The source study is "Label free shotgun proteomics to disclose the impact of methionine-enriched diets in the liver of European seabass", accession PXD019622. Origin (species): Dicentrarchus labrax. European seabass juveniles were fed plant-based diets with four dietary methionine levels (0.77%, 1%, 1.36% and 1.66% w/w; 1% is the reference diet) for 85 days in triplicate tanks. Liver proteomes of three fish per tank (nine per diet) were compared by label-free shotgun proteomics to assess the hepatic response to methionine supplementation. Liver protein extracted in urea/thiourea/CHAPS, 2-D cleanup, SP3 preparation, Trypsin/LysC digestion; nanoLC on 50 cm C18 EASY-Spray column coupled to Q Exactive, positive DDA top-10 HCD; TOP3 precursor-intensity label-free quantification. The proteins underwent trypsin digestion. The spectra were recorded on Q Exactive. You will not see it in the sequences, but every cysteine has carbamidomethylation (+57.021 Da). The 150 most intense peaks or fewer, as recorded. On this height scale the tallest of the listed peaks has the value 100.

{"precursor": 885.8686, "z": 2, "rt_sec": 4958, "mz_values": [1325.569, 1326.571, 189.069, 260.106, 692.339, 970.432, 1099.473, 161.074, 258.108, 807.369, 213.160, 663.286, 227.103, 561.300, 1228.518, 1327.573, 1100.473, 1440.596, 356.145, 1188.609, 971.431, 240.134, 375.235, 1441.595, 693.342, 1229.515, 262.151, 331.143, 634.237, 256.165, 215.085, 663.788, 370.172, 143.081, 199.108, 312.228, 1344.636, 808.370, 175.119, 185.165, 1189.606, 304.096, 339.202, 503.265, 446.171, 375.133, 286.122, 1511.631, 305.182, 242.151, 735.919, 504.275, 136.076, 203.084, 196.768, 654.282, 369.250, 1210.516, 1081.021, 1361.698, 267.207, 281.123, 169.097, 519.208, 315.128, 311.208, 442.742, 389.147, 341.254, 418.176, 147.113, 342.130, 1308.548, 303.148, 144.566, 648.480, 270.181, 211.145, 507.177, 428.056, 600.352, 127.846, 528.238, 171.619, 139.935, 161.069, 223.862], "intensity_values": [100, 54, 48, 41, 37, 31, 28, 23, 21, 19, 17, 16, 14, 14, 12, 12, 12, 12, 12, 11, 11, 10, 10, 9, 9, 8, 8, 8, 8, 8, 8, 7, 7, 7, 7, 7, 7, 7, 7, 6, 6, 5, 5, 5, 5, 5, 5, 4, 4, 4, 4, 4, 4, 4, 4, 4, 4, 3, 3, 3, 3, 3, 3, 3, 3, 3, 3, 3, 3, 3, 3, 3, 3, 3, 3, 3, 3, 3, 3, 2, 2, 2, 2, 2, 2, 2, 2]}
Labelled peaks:
m/z 1325.569: y11
m/z 1326.571: y11 iso1
m/z 189.069: b2
m/z 260.106: b3
m/z 692.339: y6
m/z 970.432: y8
m/z 1099.473: y9
m/z 161.074: a2
m/z 258.108: int. AAD
m/z 807.369: y7
m/z 663.286: y11(2+)
m/z 227.103: int. PE
m/z 561.300: y5
m/z 1228.518: y10
m/z 1327.573: y11 iso2
m/z 1100.473: y9 iso1
m/z 1440.596: y12
m/z 356.145: int. PEE
m/z 971.431: y8 iso1
m/z 375.235: y3
m/z 1441.595: y12 iso1
m/z 693.342: y6 iso1
m/z 1229.515: y10 iso1
m/z 262.151: y2
m/z 331.143: b4
m/z 634.237: int. PEEYD
m/z 663.788: y11(2+) iso1
m/z 143.081: int. AA
m/z 199.108: int. PE-28
m/z 808.370: y7 iso1
m/z 175.119: y1
m/z 304.096: int. DMG
m/z 446.171: b5
m/z 1511.631: y13
m/z 504.275: y4
m/z 136.076: Imm-Y
m/z 203.084: int. MA
m/z 654.282: y11-18(2+)
m/z 519.208: int. PEEY
m/z 389.147: int. MAAD
m/z 418.176: a5
m/z 342.130: int. DPE
m/z 1308.548: y11-17
m/z 303.148: a4
Suggested sequence: GMAADPEEYDMGELSR
Estimated confidence: confident
Calculated mass: 1769.7237 Da; Share of listed intensity explained: 77%; Backbone bonds with an ion: 14 of 15; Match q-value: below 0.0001; Precursor neutral mass: 1769.723 Da; Stretches of unproven order: G1-M2
Another precursor seems to contribute: VGVLQPAAVSVYEPNHQYTTPCVK [z=3] - y1 147.113, b3 256.165, b4 369.250, y4 503.265, y11 1344.636